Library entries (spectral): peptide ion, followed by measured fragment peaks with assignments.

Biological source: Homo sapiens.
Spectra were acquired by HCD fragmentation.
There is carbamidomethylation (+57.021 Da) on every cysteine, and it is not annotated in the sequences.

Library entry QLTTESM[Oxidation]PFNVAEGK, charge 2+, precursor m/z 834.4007
120.0804, 146 [imm F]
129.1023, 300 [y1-H2O]
130.0858, 50 [y1-NH3]
136.0750, 130
147.1121, 53 [y1]
157.0965, 60
167.0813, 227
175.0858, 30
175.1190, 41
185.0913, 195 [int TT-H2O]
186.1236, 52 [y2-H2O]
197.1282, 41
203.1021, 101 [int TT]
204.1339, 460 [y2]
213.0860, 112 [int TE-H2O]
217.1333, 47 [int PF-CO]
225.1216, 48 [b2-NH3]
231.0974, 54 [int TE]
234.6447, 49
235.0734, 49 [int SM[Oxidation]]
239.0940, 36
245.1273, 56 [int PF]
299.0590, 37
300.1194, 147 [int TES-H2O]
308.1603, 49
314.1359, 33
315.1661, 124 [y3-H2O]
318.1292, 46 [int TES]
326.1698, 130 [b3-NH3]
333.1750, 197 [y3]
355.0684, 57
357.0665, 57
359.1694, 293 [int PFN]
365.1823, 56
381.2156, 30
383.1942, 42
391.1960, 518
404.2137, 435 [y4]
409.2068, 474
415.0343, 30
427.2198, 149 [b4-NH3]
430.2466, 39
431.2295, 31 [y8++]
458.2393, 174 [int PFNV]
494.2255, 38
503.2831, 116 [y5]
520.2408, 42
529.2782, 50 [int PFNVA]
538.2501, 202
589.2578, 42
617.3270, 157 [y6]
625.2813, 124
643.2952, 41 [b6-NH3]
658.3203, 50 [int PFNVAE]
791.4321, 31
793.8887, 34
803.3739, 43
843.4316, 37 [y8-H2O]
861.4442, 999 [y8]
1008.4681, 49 [y9]
1031.5120, 214 [y10-CH4SO]
1033.5341, 30
1095.5120, 191 [y10]
1435.7622, 38
Certainty: 0.99

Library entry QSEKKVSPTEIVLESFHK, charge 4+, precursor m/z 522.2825
102.0555, 123 [imm E]
110.0717, 610 [imm H]
129.0660, 161
147.1129, 91 [y1]
157.0973, 126 [int SP-CO]
167.0556, 166
168.0552, 76
171.1129, 103
185.0922, 97 [int SP]
185.1652, 100 [int IV-CO]
212.1029, 98
213.1598, 87 [int IV]
231.0974, 108 [int TE]
240.0981, 264
275.1248, 143
279.1611, 165
284.1716, 168 [y2]
299.0612, 215
300.0605, 319
301.0579, 423
310.1394, 121 [int PTE-H2O]
314.2179, 90
318.6762, 173
327.1898, 532
328.1498, 156 [int PTE]
336.1956, 116
341.1458, 99
380.7027, 184 [y6++]
384.7032, 99
415.1812, 159 [int SPTE]
415.2667, 162
416.0385, 75
418.0331, 245
431.2404, 82 [y3]
433.9024, 201 [y11+++]
441.2343, 135 [int PTEI]
454.2043, 375
455.1885, 81
472.2144, 239
518.2722, 364 [y4]
528.2664, 148
539.2700, 89
540.3021, 120 [int PTEIV]
548.2751, 147
557.2802, 135
601.8251, 143 [y10++]
604.8172, 156
627.3352, 93
629.3035, 170 [y5-H2O]
647.3149, 630 [y5]
650.3510, 446 [y11++]
654.3542, 93
681.3663, 102
693.8666, 339 [y12++]
699.3763, 105
756.3922, 66
760.3991, 999 [y6]
763.2706, 84
768.3988, 113
857.4350, 98
859.4684, 624 [y7]
972.5522, 185 [y8]
1101.5912, 138 [y9]
1202.6420, 87 [y10]
Certainty: 0.90

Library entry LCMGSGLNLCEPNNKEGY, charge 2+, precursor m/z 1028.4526
104.0531, 226 [imm M]
120.0808, 124
121.0286, 79
126.0548, 166
129.1023, 287
131.1179, 566
133.0429, 207 [imm C(cam)]
136.0756, 166 [imm Y]
138.0548, 780
144.0656, 64
157.1330, 130
167.0337, 72
168.0652, 415
182.0814, 71 [y1]
186.0756, 183
204.0865, 494
210.0247, 113
216.0797, 89
226.1187, 86
228.1341, 73
243.1442, 83
246.1271, 187 [a2]
257.0951, 219
274.0916, 202
274.1208, 897 [b2]
292.0789, 107
314.1523, 98
315.1642, 67 [int KEG]
323.1351, 70
326.1463, 107 [int PNN]
349.0994, 79 [int CMG]
366.1372, 132
405.1614, 73 [b3]
420.1867, 82
437.2139, 107
454.2411, 335 [int PNNK]
462.1854, 68 [b4]
496.2391, 242 [y4]
560.2428, 65
565.2728, 169
566.2615, 106
578.2418, 99
583.2808, 262 [int PNNKE]
610.2825, 110 [y5]
640.3026, 84 [int PNNKEG]
673.3260, 73
691.3264, 71 [a7]
719.3192, 71 [b7]
804.3526, 170 [y7-NH3]
816.3393, 78 [b8-NH3]
821.3769, 999 [y7]
823.3740, 103
833.3577, 73 [b8]
872.3558, 66
932.4086, 120 [y8-H2O]
933.3986, 81 [y8-NH3]
946.4346, 73 [b9]
950.4125, 110 [y8]
1107.6202, 75
1110.4553, 142 [y9]
1224.5131, 83
1337.5867, 134 [y11]
1338.5573, 71
1508.6428, 70
Certainty: 0.99

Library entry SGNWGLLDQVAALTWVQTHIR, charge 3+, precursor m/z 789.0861
110.0714, 89 [imm H]
120.0807, 87
129.1020, 87
145.0609, 263 [b2]
147.1135, 90
159.0915, 849 [imm W]
175.1187, 87 [y1]
199.1812, 98
236.3623, 88
244.0923, 317 [int DQ]
259.1046, 691 [b3]
273.1352, 179
284.1989, 159 [int GLL]
288.2037, 159 [y2]
343.1646, 174 [int DQV]
357.1760, 314 [int LDQ]
400.1633, 145
414.2017, 135 [int DQVA]
417.1908, 218 [a4]
425.2647, 175 [y3]
445.1884, 214 [b4]
470.2647, 245 [y7++]
485.1842, 288 [b5-NH3]
485.2421, 104
496.6573, 95
502.2101, 171 [b5]
526.3130, 233 [y4]
527.2903, 215
562.4117, 114
570.2740, 124
597.4564, 86
615.2975, 178 [b6]
626.3621, 87
648.3759, 187 [y11++]
654.3654, 540 [y5]
655.3774, 212
697.4010, 133
753.4388, 531 [y6]
754.4604, 85
761.9412, 159 [y13++]
819.4540, 200 [y14++]
843.4293, 89
876.0018, 196
878.9871, 94
918.5580, 99
939.5198, 667 [y7]
961.0650, 166
971.4833, 94
1011.7803, 90
1040.5645, 999 [y8]
1042.5854, 89
1054.1007, 137
1107.3174, 97
1153.6461, 768 [y9]
1154.6804, 282
1163.5837, 131
1207.6821, 129 [y10-NH3]
1224.6862, 608 [y10]
1226.7242, 171
1295.7194, 823 [y11]
1297.7723, 109
1394.8380, 213
1395.8358, 232
1832.1108, 125
Certainty: 0.99

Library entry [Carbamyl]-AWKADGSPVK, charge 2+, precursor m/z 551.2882
84.0816, 350 [imm K-NH3]
86.0973, 177
87.0561, 33 [a1]
99.0560, 94
110.0720, 55
115.0507, 53 [b1]
120.0813, 67
129.1026, 999 [y1-H2O]
130.0658, 31
130.0866, 236 [y1-NH3]
132.0811, 79
136.0760, 42
147.1130, 364 [y1]
159.0920, 662 [imm W]
169.1338, 83 [int PV-CO]
170.0603, 59
173.1292, 26
175.1192, 51
183.1131, 29
187.0868, 142
197.1285, 57 [int PV]
201.1237, 29
229.1184, 30
230.1292, 126
246.1819, 37 [y2]
258.1240, 145
270.1608, 41
285.1618, 41
298.1553, 141
301.1288, 29 [b2]
315.1839, 74 [int WK]
319.1727, 44
325.2229, 23 [y3-H2O]
331.1251, 25 [int ADGS]
343.2343, 272 [y3]
392.7142, 53 [y8-NH3++]
401.2275, 142 [y8++]
430.2684, 28 [y4]
432.2572, 39
436.2292, 21
437.7301, 37
441.2096, 39
457.2569, 32
459.2203, 104
469.2770, 36 [y5-H2O]
471.7554, 27
483.2349, 21 [b4-NH3]
487.2880, 202 [y5]
494.2677, 55 [y9++]
495.2516, 27
508.2361, 36
527.2479, 27
529.7861, 79
569.3177, 33
602.3149, 141 [y6]
627.2757, 23
645.2993, 73
655.3439, 89 [y7-H2O]
673.3524, 479 [y7]
716.3351, 38
727.3900, 33
741.3309, 26 [b7-H2O]
783.4359, 26 [y8-H2O]
801.4464, 240 [y8]
Certainty: 0.99

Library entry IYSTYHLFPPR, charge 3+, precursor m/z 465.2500
110.0733, 361 [imm H]
116.0726, 27
119.0512, 25
120.0828, 134 [imm F]
136.0777, 999 [imm Y]
158.0946, 53 [y1-NH3]
159.0939, 25
170.0623, 30
175.1214, 272 [y1]
183.1521, 158
187.1468, 29
201.1261, 29
211.1471, 120
217.1367, 227 [int FP-CO]
223.1107, 46
223.1597, 104 [int HL-CO]
227.1421, 52
228.1170, 23
233.0956, 53
245.1319, 109 [int FP]
249.1634, 377 [a2]
251.1527, 114 [int HL]
255.1486, 67 [y2-NH3]
272.1738, 90 [y2]
273.1380, 29 [int YH-CO]
277.1589, 50 [b2]
288.2070, 87
301.1331, 144 [int YH]
309.1956, 52
316.1335, 27
329.1974, 88
334.1441, 136
342.1703, 54
351.2167, 26 [y3-H2O]
352.2023, 175 [y3-NH3]
355.6898, 459
369.2297, 617 [y3]
379.2136, 58
383.7270, 61 [y6++]
402.1838, 28 [int TYH]
412.2325, 45
414.2199, 30 [int YHL]
458.2431, 77
461.2190, 95
489.2177, 122 [int STYH]
516.3000, 713 [y4]
559.3010, 124 [y9++]
571.3255, 27
574.3050, 48
602.2982, 107
607.3663, 24
613.3177, 706
624.2837, 59
629.3856, 671 [y5]
640.8313, 67 [y10++]
652.2773, 25
686.3544, 121
710.3728, 428
749.3727, 82
750.3860, 29
765.3652, 56 [b6]
766.4499, 336 [y6]
929.5083, 130 [y7]
1030.5702, 23 [y8]
Certainty: 0.99